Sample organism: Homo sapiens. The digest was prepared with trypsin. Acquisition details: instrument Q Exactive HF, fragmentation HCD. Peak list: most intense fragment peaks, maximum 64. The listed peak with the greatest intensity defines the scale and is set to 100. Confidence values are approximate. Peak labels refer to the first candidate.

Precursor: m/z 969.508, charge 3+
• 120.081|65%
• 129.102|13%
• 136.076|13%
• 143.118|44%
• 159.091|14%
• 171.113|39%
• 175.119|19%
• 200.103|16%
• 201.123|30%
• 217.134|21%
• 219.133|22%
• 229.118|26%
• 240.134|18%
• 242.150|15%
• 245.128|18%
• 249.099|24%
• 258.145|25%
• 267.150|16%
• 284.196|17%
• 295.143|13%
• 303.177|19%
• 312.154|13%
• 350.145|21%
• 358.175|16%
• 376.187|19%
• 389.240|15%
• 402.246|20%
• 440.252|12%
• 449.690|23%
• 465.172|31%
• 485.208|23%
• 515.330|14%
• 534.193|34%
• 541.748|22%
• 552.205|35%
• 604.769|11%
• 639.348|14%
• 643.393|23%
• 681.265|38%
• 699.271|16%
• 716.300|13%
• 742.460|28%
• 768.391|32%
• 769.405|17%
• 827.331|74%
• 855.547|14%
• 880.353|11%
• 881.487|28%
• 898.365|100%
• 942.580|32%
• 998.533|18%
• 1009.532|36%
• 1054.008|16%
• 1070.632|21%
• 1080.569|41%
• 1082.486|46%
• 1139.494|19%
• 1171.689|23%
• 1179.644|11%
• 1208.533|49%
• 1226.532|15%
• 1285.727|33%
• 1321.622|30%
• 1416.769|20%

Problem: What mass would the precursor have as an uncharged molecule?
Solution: By the relation M = (m/z − 1.00728) × 3, M is 2905.502 Da.

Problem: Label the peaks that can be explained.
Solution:
  120.081 F immonium
  143.118 internal LG-CO
  171.113 internal LG
  200.103 internal QA
  201.123 y2-H2O
  219.133 y2
  242.150 internal LQ
  249.099 b2
  258.145 y3-H2O
  284.196 internal AVL
  312.154 internal PVD
  350.145 b3
  389.240 y4
  440.252 internal PVDK
  449.690 b8 2+
  465.172 b4
  485.208 b9 2+
  534.193 b5-H2O
  541.748 b10 2+
  552.205 b5
  604.769 b12-H2O 2+
  639.348 internal PVDKAQ
  681.265 b6-H2O
  699.271 b6
  827.331 b7
  880.353 b8-H2O
  898.365 b8
  1054.008 b20 2+
  1082.486 b10
  1139.494 b11
  1208.533 b12-H2O
  1226.532 b12
  1321.622 b13-H2O

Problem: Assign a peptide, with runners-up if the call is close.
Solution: [-17.0265]-QHTDSFQAALGSLPVDKAQELQAVLGLS
Assignment confidence: almost certain
Another precursor seems to contribute: EVFFMNTQSIVQLVQR (2+), giving y1 175.119, b2 229.118, y2 303.177, b3 376.187, y3 402.246, y4 515.330, y6 742.460, y9 1070.632, y11 1285.727, y12 1416.769